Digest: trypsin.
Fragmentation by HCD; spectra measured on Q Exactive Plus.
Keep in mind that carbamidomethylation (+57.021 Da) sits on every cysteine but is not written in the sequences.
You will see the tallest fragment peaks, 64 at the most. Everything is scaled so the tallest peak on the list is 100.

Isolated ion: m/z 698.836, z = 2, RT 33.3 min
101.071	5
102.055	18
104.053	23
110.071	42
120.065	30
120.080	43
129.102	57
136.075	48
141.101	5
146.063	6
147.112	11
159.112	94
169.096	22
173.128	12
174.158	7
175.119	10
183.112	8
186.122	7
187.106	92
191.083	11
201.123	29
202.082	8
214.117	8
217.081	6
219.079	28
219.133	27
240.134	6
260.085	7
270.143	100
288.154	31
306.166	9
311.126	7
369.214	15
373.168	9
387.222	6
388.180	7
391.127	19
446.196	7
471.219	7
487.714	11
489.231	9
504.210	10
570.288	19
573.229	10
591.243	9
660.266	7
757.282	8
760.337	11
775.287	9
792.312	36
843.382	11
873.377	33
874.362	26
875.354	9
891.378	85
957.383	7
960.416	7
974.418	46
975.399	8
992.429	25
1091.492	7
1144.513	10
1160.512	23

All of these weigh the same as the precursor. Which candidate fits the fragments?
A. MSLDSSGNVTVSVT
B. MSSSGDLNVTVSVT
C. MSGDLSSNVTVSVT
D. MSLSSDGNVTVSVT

C, MSGDLSSNVTVSVT.

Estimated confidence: very strong
Marked peaks: 159.112 internal VS-CO; 187.106 internal VS; 891.378 b9; 974.418 b10-H2O; 792.312 b8; 873.377 b9-H2O; 288.154 y3-H2O; 120.065 y1; 201.123 y2-H2O; 219.079 b2; 219.133 y2; 874.362 b9-NH3; 992.429 b10; 104.053 immonium M; 1160.512 b12-H2O; 169.096 internal VS-H2O; 391.127 b4; 102.055 y1-H2O; 191.083 a2; 573.229 b6-H2O; 504.210 b5; 775.287 b8-NH3; 591.243 b6; 306.166 y3; 373.168 internal SGDL; 202.082 internal SN; 214.117 internal NV; 975.399 b10-NH3; 388.180 internal SSNV; 260.085 internal SGD; 1091.492 b11; 660.266 b7-H2O; 186.122 internal NV-CO; 387.222 y4-H2O